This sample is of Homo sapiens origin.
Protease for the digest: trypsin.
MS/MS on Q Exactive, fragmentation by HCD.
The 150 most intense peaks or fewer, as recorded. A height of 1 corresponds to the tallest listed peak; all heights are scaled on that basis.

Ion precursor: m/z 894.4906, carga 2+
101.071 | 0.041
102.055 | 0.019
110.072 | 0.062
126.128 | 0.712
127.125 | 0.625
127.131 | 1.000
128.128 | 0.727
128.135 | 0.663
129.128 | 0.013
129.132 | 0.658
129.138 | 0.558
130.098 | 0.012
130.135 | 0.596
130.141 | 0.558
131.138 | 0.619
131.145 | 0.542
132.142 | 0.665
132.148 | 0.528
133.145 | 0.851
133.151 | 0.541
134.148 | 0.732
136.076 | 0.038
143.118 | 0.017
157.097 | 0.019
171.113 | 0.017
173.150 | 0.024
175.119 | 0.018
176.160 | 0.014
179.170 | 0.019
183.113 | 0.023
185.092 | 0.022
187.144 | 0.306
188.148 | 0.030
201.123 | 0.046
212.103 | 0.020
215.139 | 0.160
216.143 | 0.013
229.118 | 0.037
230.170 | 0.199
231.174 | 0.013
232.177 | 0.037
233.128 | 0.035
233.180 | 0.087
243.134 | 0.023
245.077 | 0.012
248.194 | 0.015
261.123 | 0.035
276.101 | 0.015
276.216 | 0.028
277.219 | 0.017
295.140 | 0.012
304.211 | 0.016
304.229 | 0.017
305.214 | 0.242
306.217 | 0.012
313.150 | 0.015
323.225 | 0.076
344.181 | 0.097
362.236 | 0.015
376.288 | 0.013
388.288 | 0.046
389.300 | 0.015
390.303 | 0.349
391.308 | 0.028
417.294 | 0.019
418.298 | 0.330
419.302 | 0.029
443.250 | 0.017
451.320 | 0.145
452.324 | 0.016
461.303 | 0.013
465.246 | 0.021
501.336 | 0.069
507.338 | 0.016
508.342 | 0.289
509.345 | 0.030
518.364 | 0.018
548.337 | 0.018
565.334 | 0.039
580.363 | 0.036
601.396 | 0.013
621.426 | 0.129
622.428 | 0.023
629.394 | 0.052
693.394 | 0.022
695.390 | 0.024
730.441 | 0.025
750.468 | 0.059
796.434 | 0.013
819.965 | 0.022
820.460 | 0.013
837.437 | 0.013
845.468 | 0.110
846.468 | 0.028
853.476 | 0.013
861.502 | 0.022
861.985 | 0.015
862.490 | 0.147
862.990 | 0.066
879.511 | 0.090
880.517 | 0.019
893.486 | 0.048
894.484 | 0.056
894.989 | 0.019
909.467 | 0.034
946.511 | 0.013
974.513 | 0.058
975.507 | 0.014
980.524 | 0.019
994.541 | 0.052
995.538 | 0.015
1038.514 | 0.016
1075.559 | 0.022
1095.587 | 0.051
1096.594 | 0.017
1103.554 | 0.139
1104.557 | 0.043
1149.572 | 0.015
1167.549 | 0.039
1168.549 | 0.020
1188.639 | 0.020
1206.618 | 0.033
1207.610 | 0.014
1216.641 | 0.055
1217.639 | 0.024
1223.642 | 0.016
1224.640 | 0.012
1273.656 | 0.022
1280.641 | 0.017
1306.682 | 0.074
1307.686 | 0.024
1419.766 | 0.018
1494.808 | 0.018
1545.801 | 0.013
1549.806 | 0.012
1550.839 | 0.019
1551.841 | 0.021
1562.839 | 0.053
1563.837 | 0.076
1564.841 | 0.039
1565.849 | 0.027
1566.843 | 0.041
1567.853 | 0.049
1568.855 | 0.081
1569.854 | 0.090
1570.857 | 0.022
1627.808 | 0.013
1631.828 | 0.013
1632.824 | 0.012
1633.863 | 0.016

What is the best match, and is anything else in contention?
[TMTpro]-IM[Oxidation]QTDEEIGK[TMTpro], 0.99

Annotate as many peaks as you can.
* 101.071 = imm Q
* 102.055 = imm E
* 126.128 = tag reporter
* 127.125 = tag reporter
* 127.131 = tag reporter
* 128.128 = tag reporter
* 128.135 = tag reporter
* 129.128 = tag reporter
* 129.132 = tag reporter
* 129.138 = tag reporter
* 130.135 = tag reporter
* 130.141 = tag reporter
* 131.138 = tag reporter
* 131.145 = tag reporter
* 132.142 = tag reporter
* 132.148 = tag reporter
* 133.145 = tag reporter
* 133.151 = tag reporter
* 134.148 = tag reporter
* 305.214 = intact tag
* 306.217 = intact tag M+1
* 390.303 = a1
* 391.308 = a1 M+1
* 418.298 = b1
* 419.302 = b1 M+1
* 451.320 = y1
* 452.324 = y1 M+1
* 501.336 = b2-CH4SO
* 508.342 = y2
* 509.345 = y2 M+1
* 565.334 = b2
* 621.426 = y3
* 622.428 = y3 M+1
* 629.394 = b3-CH4SO
* 693.394 = b3
* 730.441 = b4-CH4SO
* 750.468 = y4
* 845.468 = b5-CH4SO
* 846.468 = b5-CH4SO M+1
* 861.502 = y5-H2O
* 862.490 = y5-NH3
* 879.511 = y5
* 880.517 = y5 M+1
* 894.484 = p++
* 894.989 = p++ M+1
* 909.467 = b5
* 974.513 = b6-CH4SO
* 994.541 = y6
* 995.538 = y6 M+1
* 1038.514 = b6
* 1095.587 = y7
* 1096.594 = y7 M+1
* 1103.554 = b7-CH4SO
* 1104.557 = b7-CH4SO M+1
* 1167.549 = b7
* 1168.549 = b7 M+1
* 1206.618 = y8-NH3
* 1216.641 = b8-CH4SO
* 1217.639 = b8-CH4SO M+1
* 1223.642 = y8
* 1224.640 = y8 M+1
* 1273.656 = b9-CH4SO
* 1280.641 = b8
* 1306.682 = y9-CH4SO
* 1307.686 = y9-CH4SO M+1

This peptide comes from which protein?
Dr1-associated corepressor (DRAP1, Q14919), residues 20 to 29.

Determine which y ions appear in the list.
y1, y2, y3, y4, y5, y6, y7 and y8.

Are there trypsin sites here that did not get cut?
Count: 0.

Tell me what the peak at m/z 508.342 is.
The ion y2 accounts for m/z 508.342: the last 2 residues (GK), charge 1+.